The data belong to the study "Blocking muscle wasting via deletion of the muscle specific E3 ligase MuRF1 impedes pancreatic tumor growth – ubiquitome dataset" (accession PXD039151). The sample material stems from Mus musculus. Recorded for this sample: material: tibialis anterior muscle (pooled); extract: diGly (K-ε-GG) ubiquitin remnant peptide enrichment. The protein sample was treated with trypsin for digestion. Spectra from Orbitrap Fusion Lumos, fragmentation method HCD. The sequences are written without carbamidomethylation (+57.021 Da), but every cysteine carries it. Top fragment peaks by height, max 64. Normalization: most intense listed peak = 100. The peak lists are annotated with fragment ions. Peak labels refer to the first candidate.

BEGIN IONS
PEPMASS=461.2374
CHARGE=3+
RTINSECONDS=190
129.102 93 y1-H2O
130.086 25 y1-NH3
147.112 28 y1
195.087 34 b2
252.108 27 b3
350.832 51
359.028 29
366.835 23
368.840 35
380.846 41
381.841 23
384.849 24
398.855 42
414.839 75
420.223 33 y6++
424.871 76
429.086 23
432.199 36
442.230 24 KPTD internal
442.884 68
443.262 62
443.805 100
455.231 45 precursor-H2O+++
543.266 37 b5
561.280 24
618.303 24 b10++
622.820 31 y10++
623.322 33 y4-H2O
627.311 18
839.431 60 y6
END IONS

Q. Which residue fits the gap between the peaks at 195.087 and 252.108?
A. Delta = 57.021; match: glycine (G) (residue mass 57.021).

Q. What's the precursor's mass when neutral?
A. 1380.690 Da, from (m/z − 1.00728) × 3.

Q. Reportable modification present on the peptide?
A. Yes, the following: a diglycine remnant of ubiquitin on K9.

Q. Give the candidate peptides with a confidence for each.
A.
* HGGYKPTDK[GG]HK: 0.98

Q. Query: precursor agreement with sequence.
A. The error is +0.4 ppm, given a calculated m/z of 461.2372.

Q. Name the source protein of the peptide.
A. Creatine kinase M-type (Ckm, P07310), residues 97 to 107.

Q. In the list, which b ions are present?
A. b2, b3, b5 and b10.